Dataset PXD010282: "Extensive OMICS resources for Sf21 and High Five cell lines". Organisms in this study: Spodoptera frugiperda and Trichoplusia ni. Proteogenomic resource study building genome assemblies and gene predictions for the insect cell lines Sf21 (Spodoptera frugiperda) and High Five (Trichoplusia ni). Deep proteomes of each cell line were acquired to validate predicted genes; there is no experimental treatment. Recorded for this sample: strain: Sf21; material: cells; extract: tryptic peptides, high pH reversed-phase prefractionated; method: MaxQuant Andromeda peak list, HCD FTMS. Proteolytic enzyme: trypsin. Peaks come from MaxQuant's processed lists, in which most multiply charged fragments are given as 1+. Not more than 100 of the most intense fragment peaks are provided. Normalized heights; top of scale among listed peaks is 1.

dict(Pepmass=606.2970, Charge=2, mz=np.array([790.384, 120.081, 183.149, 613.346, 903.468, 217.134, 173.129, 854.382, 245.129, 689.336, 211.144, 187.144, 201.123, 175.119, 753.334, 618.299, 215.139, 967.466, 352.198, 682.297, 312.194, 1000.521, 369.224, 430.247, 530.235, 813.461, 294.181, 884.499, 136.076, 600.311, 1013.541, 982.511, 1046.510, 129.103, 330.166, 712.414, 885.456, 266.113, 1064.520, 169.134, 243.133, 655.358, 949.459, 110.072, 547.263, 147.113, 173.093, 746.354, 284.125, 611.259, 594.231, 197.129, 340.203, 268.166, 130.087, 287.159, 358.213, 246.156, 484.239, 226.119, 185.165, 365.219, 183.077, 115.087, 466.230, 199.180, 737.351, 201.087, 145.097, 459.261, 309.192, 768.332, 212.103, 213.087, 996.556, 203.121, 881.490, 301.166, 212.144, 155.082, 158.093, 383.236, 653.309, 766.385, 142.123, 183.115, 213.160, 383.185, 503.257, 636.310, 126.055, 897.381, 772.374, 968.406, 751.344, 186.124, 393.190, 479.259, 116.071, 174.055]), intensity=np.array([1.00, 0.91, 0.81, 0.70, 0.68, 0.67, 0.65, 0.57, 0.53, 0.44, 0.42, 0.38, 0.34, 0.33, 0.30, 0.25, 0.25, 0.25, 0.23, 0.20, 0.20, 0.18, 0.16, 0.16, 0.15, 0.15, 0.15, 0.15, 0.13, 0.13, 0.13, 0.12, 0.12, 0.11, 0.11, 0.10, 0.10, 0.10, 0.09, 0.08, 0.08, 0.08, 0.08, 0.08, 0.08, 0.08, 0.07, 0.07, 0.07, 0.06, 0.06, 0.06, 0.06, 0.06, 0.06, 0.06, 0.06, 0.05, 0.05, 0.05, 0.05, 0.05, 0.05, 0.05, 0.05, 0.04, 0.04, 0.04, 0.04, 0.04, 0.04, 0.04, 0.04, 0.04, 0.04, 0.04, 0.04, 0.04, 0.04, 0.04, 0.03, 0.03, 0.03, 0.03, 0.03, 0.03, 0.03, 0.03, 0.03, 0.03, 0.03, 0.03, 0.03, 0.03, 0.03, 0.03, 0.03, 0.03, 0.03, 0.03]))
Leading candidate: FPLTSAWM[Oxidation]SR
How sure: very likely, 95%
Close rivals: -
PTMs: oxidation on M8; Monoisotopic mass: 1210.5805 Da; Backbone bonds with an ion: 5 of 9; Protein: Glutathione S-transferase 1-like (LOC118267113, A0A9R0D1E7); Protein positions: 183-192; Protein's organism: Spodoptera frugiperda; Order not fixed by the main ion series: S5-S9
Fragment annotation: 790.384 = y7-CH4SO | 120.081 = imm(F) | 903.468 = y8-CH4SO | 217.134 = a2 | 854.382 = y7 | 245.129 = b2 | 689.336 = y6-CH4SO | 175.119 = y1 | 753.334 = y6 | 967.466 = y8 | 312.194 = internal PLT | 1000.521 = y9-CH4SO | 294.181 = internal PLT-H2O | 1046.510 = y9-H2O | 1064.520 = y9 | 949.459 = y8-H2O | 340.203 = b3-H2O | 358.213 = b3 | 484.239 = y8²⁺ | 459.261 = b4 | 158.093 = y1-NH3